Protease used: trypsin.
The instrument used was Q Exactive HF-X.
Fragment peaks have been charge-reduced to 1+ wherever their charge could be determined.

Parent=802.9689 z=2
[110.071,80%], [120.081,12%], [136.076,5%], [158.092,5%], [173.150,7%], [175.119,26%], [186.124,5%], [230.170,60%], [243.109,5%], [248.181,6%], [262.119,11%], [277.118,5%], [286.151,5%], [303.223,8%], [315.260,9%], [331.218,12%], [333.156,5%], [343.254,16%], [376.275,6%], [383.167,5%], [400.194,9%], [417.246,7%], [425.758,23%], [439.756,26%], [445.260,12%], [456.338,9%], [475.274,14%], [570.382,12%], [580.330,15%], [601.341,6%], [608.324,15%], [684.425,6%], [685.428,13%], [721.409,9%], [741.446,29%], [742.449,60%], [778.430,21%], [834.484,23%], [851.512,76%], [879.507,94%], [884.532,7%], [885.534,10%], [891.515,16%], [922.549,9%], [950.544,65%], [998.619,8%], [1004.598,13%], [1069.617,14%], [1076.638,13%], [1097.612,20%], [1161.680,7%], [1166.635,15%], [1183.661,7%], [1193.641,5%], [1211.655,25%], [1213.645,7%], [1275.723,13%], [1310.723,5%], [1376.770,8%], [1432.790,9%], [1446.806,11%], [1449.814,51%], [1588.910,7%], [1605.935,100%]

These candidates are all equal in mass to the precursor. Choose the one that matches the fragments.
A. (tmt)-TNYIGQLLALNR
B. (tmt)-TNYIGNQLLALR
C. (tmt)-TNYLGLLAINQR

Candidate C: (tmt)-TNYLGLLAINQR. Totals of matched b and y ions: 7 for A, 7 for B and 10 for C.

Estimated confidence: almost certain, 99%
Peak assignments:
- imm(Y), 136.076
- y(1)-NH3, 158.092
- y(1), 175.119
- tag ion, 230.170
- y(2)-NH3, 286.151
- a(1), 303.223
- b(1), 331.218
- y(3)-NH3, 400.194
- b(2), 445.260
- a(3), 580.330
- y(5), 601.341
- b(3), 608.324
- b(4), 721.409
- b(5), 778.430
- y(8), 884.532
- b(6), 891.515
- b(7), 1004.598